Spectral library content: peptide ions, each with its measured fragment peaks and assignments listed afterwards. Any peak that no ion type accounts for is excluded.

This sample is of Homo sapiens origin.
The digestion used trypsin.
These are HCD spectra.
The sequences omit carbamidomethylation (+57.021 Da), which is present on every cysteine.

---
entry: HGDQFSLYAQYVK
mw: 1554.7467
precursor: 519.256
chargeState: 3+
mz_values: [101.07, 110.07, 120.08, 136.08, 147.11, 195.09, 200.10, 246.18, 292.10, 310.11, 327.63, 363.17, 409.24, 438.17, 537.30, 585.24, 608.34, 654.26, 672.27, 767.34, 771.41, 785.36, 884.48, 971.53]
intensity_values: [7, 37, 90, 100, 8, 10, 8, 6, 8, 24, 9, 31, 8, 67, 8, 22, 44, 39, 29, 9, 33, 27, 7, 7]
assignment: ["imm. Q", "imm. H", "imm. F", "imm. Y", "y1", "b2", "internal-AQ", "y2", "b3-H2O", "b3", "b6-H2O^2", "internal-QFS", "y3", "b4", "y4", "b5", "y5", "b6-H2O", "b6", "b7-H2O", "y6", "b7", "y7", "y8"]
Estimated probability: 0.99

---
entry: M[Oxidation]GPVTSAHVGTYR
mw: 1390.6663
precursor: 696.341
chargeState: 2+
mz_values: [110.07, 112.09, 127.09, 136.08, 141.07, 155.08, 169.13, 175.12, 177.07, 197.13, 201.12, 205.06, 238.12, 254.15, 280.17, 296.14, 298.18, 302.12, 337.19, 338.18, 397.19, 496.25, 595.32, 732.38, 803.42, 873.42, 890.45, 973.49, 991.50, 1090.57, 1187.62]
intensity_values: [36, 7, 18, 7, 11, 12, 100, 45, 15, 22, 9, 30, 24, 9, 10, 8, 9, 20, 7, 12, 8, 46, 36, 49, 38, 7, 73, 7, 100, 17, 13]
assignment: ["imm. H", "imm. R-NH3", "internal-GP-CO", "imm. Y", "b2-CH4SO", "internal-GP", "internal-PV-CO", "y1", "a2", "internal-PV", "internal-VT", "b2", "b3-CH4SO", "internal-GPV", "internal-PVT-H2O", "internal-SAH", "internal-PVT", "b3", "b4-CH4SO", "y2", "internal-TSAH", "y4", "y5", "y6", "y7", "y8-NH3", "y8", "y9-H2O", "y9", "y10", "y11"]
Estimated probability: 0.99

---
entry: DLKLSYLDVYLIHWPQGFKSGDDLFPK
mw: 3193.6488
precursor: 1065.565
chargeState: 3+
mz_values: [110.07, 120.08, 129.10, 136.08, 147.11, 201.12, 223.11, 226.16, 229.12, 242.19, 244.17, 251.11, 296.15, 324.15, 339.20, 357.22, 378.17, 391.24, 452.29, 470.30, 491.25, 504.32, 557.33, 558.31, 619.35, 720.40, 811.41, 833.49, 878.43, 948.51, 1006.53, 1363.20, 1417.73, 1419.73, 1435.73, 1621.82, 1758.89, 1759.89]
intensity_values: [18, 6, 100, 21, 10, 21, 8, 17, 7, 7, 57, 6, 9, 12, 15, 10, 7, 12, 31, 41, 9, 17, 9, 6, 13, 9, 8, 6, 9, 6, 6, 8, 5, 7, 46, 11, 7, 9]
assignment: ["imm. H", "imm. F", "y1-H2O", "imm. Y", "y1", "a2", "internal-SY-CO", "y2-H2O", "b2", "internal-LK", "y2", "internal-SY", "internal-HW-CO", "internal-HW", "b3-H2O", "b3", "internal-DVY", "y3", "b4-H2O", "b4", "internal-YLDV", "y4", "b5", "internal-PQGFK", "y5", "b6", "y14^2", "b7", "y8", "b8", "y9", "y23^2", "y13-H2O", "y24^2", "y13", "y14", "y15", "y15 isotope"]
Estimated probability: 0.99

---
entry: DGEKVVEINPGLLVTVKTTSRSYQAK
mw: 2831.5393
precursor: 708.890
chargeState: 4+
mz_values: [129.10, 147.11, 155.08, 218.15, 228.14, 268.17, 379.19, 381.25, 492.75, 511.25, 521.27, 527.97, 529.27, 561.28, 569.79, 585.32, 617.03, 617.36, 628.33, 634.86, 655.04, 655.37, 685.38, 704.64, 704.89, 705.14, 726.41, 734.91, 739.36, 757.38, 791.46, 848.00, 852.46, 870.46, 876.51, 877.01, 916.53, 925.04, 940.49, 967.48, 982.06, 982.56, 984.51, 1041.54, 1138.58, 1169.63, 1268.71, 1369.74]
intensity_values: [29, 8, 17, 8, 9, 20, 7, 11, 9, 12, 8, 16, 23, 11, 12, 17, 80, 100, 22, 19, 8, 13, 72, 14, 23, 17, 7, 88, 8, 62, 87, 32, 9, 38, 39, 48, 9, 96, 8, 12, 12, 17, 39, 22, 14, 16, 8, 11]
assignment: ["y1-H2O", "y1", "internal-PG", "y2", "internal-IN", "internal-PGL", "b7^2", "internal-PGLL", "b9^2", "b5-H2O", "y9^2", "y14^3", "b5", "b11-NH3^2", "b11^2", "y10^2", "y17^3", "y17^3 isotope", "b6", "y11^2", "y18^3", "y18^3 isotope", "y12^2", "p-NH3^4", "p-NH3^4 isotope", "p-NH3^4 2nd isotope", "y13-NH3^2", "y13^2", "b7-H2O", "b7", "y14^2", "y15^2", "b8-H2O", "b8", "y16^2", "y16^2 isotope", "y17-NH3^2", "y17^2", "y8", "b9-NH3", "y18^2", "y18^2 isotope", "b9", "y9", "b11", "y10", "y11", "y12"]
Estimated probability: 0.90

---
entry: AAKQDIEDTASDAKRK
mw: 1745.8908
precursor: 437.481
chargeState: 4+
mz_values: [115.09, 129.10, 143.08, 147.11, 189.09, 199.07, 200.14, 217.08, 244.09, 245.08, 251.68, 257.63, 309.19, 314.18, 331.17, 352.71, 372.19, 378.70, 388.23, 399.24, 429.75, 487.26, 496.26, 502.35, 514.26, 535.62, 551.78, 559.29, 559.63, 560.78, 610.32, 627.35, 674.85, 704.41, 775.45]
intensity_values: [16, 28, 15, 3, 3, 3, 2, 3, 2, 3, 19, 13, 3, 4, 2, 11, 4, 9, 24, 3, 3, 11, 100, 8, 76, 17, 46, 5, 9, 86, 3, 21, 2, 11, 4]
assignment: ["a2", "y1-H2O", "b2", "y1", "internal-DT-CO", "internal-DT-H2O", "internal-AK", "internal-DT", "internal-QD", "internal-ED", "y4^2", "b5^2", "y5^2", "b6^2", "y9^3", "y6^2", "internal-KQD", "b7^2", "y7^2", "b4", "y8-H2O^2", "y9-H2O^2", "y9^2", "y4", "b5", "y14^3", "y10-H2O^2", "y15^3", "y15^3 isotope", "y10^2", "b6-NH3", "b6", "y12^2", "y6", "y7"]
Estimated probability: 0.99